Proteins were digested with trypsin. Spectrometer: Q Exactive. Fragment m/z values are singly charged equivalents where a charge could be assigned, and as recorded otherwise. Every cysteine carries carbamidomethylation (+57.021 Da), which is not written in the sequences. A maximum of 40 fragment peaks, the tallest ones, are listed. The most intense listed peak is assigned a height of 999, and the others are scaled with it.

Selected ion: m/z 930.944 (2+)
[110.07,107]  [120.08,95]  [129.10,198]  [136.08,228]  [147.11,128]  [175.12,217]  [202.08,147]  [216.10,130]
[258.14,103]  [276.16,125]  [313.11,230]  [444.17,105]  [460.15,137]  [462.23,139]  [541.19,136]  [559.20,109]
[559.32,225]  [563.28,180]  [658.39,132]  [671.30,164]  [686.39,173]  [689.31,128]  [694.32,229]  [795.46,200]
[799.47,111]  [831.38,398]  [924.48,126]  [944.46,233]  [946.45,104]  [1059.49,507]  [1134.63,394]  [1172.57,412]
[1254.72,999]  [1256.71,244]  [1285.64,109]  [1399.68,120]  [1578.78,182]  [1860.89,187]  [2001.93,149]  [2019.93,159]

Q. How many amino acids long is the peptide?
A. The peptide has 16 residues.

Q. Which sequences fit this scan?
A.
1) TSDGTNIIDIHMTWEK | 99%

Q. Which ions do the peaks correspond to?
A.
ion	m/z
imm(H)	110.07
y1-H2O	129.10
y1	147.11
TN internal	216.10
y2-H2O	258.14
y2	276.16
b5-H2O	444.17
y3	462.23
b6-NH3	559.20
y4	563.28
b7-H2O	671.30
b7	689.31
y5	694.32
y6	831.38
y7	944.46
y8	1059.49
y9	1172.57
y10	1285.64
y11	1399.68
precursor	1860.89